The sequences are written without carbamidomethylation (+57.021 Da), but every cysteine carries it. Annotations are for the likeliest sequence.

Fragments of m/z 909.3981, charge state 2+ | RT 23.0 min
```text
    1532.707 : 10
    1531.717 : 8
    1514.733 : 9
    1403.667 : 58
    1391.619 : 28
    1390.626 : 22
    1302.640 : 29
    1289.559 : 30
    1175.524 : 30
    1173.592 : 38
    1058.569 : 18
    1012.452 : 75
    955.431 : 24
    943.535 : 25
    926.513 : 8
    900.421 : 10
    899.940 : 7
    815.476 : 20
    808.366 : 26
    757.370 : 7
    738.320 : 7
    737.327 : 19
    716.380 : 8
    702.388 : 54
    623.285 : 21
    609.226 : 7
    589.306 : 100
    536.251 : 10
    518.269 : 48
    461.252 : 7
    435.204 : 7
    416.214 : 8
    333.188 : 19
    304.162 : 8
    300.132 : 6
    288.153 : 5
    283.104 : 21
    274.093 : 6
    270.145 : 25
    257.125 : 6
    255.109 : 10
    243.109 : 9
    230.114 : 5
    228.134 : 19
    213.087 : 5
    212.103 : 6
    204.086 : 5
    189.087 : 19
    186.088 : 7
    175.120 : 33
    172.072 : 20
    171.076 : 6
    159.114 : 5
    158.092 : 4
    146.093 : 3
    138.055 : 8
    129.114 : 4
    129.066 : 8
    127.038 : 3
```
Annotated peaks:
* 175.120 = y_1
* 304.162 = y_2
* 435.204 = y_3
* 536.251 = y_4
* 623.285 = y_5
* 737.327 = y_6
* 808.366 = y_7
* 955.431 = y_8
* 1012.452 = y_9
* 1175.524 = y_10
* 1289.559 = y_11
* 1390.626 = y_12
* 172.072 = b_2
* 243.109 = b_3
* 300.132 = b_4
* 158.092 = y_1-NH3
* 283.104 = b_4-NH3
* 257.125 = int(AGQ)
* 129.114 = immonium R
* 1391.619 = y_12 M+1
Top candidate: GNAGQTNYGFANSTMER (0.99)
Elemental formula: C74H112N24O28S
Theoretical neutral mass: 1816.7799 Da
Precursor error: +1.0 ppm
Intensity explained: 38%
Bond coverage: 15 of 16
Species: Mus musculus
Precursor neutral mass: 1816.782 Da
Order taken from the database: G1-N2

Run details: The biological source of the sample is Mus musculus. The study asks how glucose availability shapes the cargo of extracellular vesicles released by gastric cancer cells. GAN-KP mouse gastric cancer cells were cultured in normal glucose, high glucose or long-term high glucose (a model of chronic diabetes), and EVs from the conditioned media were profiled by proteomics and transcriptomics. Sample details: strain: GAN-KP gastric cancer cells; material: extracellular vesicles from conditioned medium. Proteins were cut into peptides with trypsin. MS used: Q Exactive.